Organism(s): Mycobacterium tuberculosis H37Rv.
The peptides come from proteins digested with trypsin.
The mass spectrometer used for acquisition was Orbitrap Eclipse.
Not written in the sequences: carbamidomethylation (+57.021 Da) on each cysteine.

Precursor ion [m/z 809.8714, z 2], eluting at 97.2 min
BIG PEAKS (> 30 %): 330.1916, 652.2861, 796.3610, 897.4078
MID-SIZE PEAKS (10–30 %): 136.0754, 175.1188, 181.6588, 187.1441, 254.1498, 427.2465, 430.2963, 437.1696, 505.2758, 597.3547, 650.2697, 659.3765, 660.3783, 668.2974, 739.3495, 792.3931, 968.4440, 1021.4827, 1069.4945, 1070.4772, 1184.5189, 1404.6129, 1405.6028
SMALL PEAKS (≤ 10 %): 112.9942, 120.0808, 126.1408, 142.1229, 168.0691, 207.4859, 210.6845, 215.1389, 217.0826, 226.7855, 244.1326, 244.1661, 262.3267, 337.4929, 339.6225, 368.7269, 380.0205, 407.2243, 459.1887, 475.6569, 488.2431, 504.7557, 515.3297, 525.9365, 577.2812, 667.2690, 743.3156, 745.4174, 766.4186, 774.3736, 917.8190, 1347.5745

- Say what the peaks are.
  y1+ 175.1188
y6+ 668.2974
y7+ 739.3495
y8+ 796.3610
y9+ 897.4078
y10+ 968.4440
y11+ 1069.4945
y12+ 1184.5189
y13+ 1347.5745
y14+ 1404.6129
b2+ 215.1389
b3-H2O+ 254.1498
a2+ 187.1441
a3+ 244.1661
internal TGYD 437.1696
Imm-Y 136.0754

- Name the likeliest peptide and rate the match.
  ITGYDTATGAGSAYDR - 99%

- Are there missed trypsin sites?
  No missed sites.

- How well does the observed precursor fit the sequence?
  The calculated m/z equals 809.8708; accordingly, the error equals +0.7 ppm.

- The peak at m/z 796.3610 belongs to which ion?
  m/z 796.3610 = y8+; the last 8 residues (GAGSAYDR), charge 1+.